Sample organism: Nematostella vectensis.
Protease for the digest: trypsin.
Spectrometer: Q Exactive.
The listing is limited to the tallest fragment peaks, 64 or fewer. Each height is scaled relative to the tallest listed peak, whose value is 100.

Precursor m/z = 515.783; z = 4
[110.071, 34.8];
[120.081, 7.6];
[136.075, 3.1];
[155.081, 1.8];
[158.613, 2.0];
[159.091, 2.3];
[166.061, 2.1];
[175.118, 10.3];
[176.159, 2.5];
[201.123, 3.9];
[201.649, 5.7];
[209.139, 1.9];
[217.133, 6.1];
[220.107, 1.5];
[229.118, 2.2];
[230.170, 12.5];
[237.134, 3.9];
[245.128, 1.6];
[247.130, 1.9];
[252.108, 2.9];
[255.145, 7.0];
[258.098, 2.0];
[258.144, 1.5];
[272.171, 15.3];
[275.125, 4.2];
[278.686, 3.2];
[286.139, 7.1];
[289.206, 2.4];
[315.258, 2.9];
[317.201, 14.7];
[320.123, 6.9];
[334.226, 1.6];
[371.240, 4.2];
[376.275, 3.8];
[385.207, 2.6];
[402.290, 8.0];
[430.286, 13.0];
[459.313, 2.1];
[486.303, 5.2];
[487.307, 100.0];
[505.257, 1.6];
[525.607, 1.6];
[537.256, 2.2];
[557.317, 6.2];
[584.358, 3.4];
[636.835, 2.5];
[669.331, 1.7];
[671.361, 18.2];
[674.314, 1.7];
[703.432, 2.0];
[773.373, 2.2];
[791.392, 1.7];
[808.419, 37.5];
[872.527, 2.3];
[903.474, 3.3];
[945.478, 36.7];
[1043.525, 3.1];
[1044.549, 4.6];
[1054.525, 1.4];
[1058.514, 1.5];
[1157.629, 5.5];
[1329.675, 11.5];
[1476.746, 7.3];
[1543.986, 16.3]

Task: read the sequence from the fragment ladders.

Precursor m/z = 515.783, charge = 4+, neutral mass = 2059.103 Da.

Take water plus a proton (19.018) as the start and read the y series from the C-terminus:
y1 175.118: +156.100 = R
y2 272.171: +97.053 = P
y3 371.240: +99.069 = V
y4 557.317: +186.077 = W
y5 671.361: +114.044 = N
y6 808.419: +137.058 = H
y7 945.478: +137.059 = H
y8 1044.549: +99.071 = V
y9 1157.629: +113.080 = L/I
y11 1329.675: +172.046 = a gap that could be D + G
y12 1476.746: +147.071 = F
End of the y ladder to MH+: 583.36 = a stretch that the mass alone does not identify

Here is the b series, read from the N-terminus and starting from a proton (1.007):
b1 317.201: +316.194 = S with the terminal +229.16
b2 430.286: +113.085 = L/I
b3 487.307: +57.021 = G
b4 584.358: +97.051 = P
b(n) 903.474: +319.116 = a stretch that the mass alone does not identify

These singly charged ions give only part of the sequence: [+229.1629]-SLGPF[172.046 Da]LVHHNWVPR. Each L may be isoleucine.

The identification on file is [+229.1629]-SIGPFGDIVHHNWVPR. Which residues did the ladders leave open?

The gap of 172.046 is GD, calculated 172.048.
Calculated mass 2059.095 Da; observed 2059.103 Da.

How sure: 0.99
Peak labels:
110.071: Imm-H
120.081: Imm-F
155.081: internal GP
159.091: Imm-W
175.118: y1
201.123: internal DI-CO
209.139: internal VH-CO
217.133: internal PF-CO
229.118: internal DI
230.170: whole tag
237.134: internal VH
245.128: internal PF
247.130: internal HH-CO
252.108: internal HN
255.145: y2-NH3
272.171: y2
275.125: internal HH
286.139: internal GDI
289.206: a1
317.201: b1
320.123: internal FGD
371.240: y3
385.207: internal GDIV
402.290: a2
430.286: b2
459.313: a3
487.307: b3
537.256: internal HNWV
557.317: y4
584.358: b4
636.835: y10++
671.361: y5
791.392: y6-NH3
808.419: y6
903.474: b7
945.478: y7
1044.549: y8
1157.629: y9
1329.675: y11
1476.746: y12